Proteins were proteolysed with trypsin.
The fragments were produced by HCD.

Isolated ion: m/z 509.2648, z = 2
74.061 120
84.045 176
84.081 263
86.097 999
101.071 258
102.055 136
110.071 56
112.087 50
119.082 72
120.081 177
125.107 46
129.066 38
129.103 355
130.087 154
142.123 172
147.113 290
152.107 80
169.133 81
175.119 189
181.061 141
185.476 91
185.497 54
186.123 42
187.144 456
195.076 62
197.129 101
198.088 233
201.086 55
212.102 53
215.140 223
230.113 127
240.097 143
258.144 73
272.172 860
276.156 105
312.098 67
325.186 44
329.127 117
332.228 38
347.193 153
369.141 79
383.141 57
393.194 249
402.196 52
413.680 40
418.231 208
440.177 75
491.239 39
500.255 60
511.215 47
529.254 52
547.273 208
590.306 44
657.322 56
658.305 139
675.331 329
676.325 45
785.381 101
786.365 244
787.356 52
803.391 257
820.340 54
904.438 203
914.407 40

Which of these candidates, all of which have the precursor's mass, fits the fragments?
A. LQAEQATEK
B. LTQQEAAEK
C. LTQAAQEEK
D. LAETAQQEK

Answer: B
Matched ions (b and y): 3 for A, 10 for B, 7 for C and 3 for D.

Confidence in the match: 0.99
Peak identities:
74.06: Imm-T
84.05: Imm-E-H2O
84.08: Imm-K-NH3
86.10: Imm-L/I
101.07: Imm-Q
102.06: Imm-E
129.10: y1-H2O
130.09: y1-NH3
147.11: y1
187.14: a2
197.13: b2-H2O
201.09: int EA
212.10: int TQ-H2O
215.14: b2
230.11: int TQ
258.14: y2-H2O
276.16: y2
325.19: b3-H2O
347.19: y3
393.19: y7-H2O++
402.20: y7++
418.23: y4
500.26: precursor-H2O++
547.27: y5
657.32: y6-H2O
658.31: y6-NH3
675.33: y6
785.38: y7-H2O
786.37: y7-NH3
803.39: y7
904.44: y8